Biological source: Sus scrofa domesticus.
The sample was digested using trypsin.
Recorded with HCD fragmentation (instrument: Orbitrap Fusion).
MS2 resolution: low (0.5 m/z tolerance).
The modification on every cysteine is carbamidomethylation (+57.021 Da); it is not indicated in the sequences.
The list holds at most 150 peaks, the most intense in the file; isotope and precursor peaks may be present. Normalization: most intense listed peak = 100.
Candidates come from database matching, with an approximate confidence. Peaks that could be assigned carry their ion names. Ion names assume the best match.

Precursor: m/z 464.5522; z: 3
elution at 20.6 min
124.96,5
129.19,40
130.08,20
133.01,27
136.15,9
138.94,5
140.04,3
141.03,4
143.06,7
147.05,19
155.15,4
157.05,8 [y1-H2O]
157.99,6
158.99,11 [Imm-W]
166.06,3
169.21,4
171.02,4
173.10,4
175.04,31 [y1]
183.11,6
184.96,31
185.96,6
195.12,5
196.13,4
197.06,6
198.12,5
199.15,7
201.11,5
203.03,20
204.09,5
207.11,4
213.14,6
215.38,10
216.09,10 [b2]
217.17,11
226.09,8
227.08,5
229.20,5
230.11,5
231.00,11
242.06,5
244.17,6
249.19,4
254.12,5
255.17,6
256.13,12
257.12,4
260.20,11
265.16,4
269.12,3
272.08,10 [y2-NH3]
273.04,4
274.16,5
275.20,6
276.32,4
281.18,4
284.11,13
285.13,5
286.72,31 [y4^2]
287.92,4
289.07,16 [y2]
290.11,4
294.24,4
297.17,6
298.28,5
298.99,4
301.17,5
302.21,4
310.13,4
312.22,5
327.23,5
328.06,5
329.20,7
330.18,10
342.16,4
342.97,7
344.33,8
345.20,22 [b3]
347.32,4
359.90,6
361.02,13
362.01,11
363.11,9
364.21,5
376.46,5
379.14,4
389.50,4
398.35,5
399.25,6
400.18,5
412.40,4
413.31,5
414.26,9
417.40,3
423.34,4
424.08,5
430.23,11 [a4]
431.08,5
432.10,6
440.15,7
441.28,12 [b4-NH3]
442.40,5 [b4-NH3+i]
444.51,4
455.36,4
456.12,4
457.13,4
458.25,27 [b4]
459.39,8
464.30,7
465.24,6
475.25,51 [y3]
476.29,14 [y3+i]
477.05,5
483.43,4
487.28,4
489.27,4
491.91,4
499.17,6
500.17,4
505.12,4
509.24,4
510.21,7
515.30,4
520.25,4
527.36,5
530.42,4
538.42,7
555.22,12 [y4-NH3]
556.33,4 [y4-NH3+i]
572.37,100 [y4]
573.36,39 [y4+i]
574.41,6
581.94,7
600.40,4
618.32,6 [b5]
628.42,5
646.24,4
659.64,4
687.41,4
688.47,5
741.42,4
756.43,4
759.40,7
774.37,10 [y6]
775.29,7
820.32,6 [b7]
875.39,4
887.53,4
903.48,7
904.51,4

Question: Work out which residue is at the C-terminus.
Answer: Arginine (R)

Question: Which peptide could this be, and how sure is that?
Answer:
1. KSEICSDPWNR [high]